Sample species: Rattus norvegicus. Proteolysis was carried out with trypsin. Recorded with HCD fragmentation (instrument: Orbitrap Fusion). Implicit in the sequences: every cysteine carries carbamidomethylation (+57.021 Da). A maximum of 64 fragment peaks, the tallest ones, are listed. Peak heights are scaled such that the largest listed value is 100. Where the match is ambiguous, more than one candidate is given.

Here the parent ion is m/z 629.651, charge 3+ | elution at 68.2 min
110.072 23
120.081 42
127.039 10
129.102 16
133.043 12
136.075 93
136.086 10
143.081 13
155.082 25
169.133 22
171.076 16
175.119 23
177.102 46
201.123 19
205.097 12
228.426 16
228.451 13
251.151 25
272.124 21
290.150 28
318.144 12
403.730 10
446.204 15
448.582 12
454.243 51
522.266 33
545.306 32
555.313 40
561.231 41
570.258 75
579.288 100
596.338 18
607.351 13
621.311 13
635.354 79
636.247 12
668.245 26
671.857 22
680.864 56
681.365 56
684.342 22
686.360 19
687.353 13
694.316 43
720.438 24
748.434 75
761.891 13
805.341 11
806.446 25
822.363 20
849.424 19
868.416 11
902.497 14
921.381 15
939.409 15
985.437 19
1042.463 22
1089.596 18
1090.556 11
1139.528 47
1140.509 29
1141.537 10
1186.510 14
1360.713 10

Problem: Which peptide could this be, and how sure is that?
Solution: HLGVDLLPGYQDPYSGR, 99%

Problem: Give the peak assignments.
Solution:
y1 175.12
y5 579.29
y5++ 290.15
y6 694.32
y7 822.36
y8 985.44
y9 1042.46
y10 1139.53
y10++ 570.26
b2 251.15
b5 522.27
b6 635.35
b7 748.43
b9 902.50
y7-NH3 805.34
a7 720.44
PG internal 155.08
GVD internal 272.12
PGY internal 318.14
PGYQ internal 446.20
PGYQD internal 561.23
imm(H) 110.07
imm(Y) 136.08

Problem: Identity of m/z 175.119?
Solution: Assignment for m/z 175.119: y1, i.e. the last residue (R), charge 1+.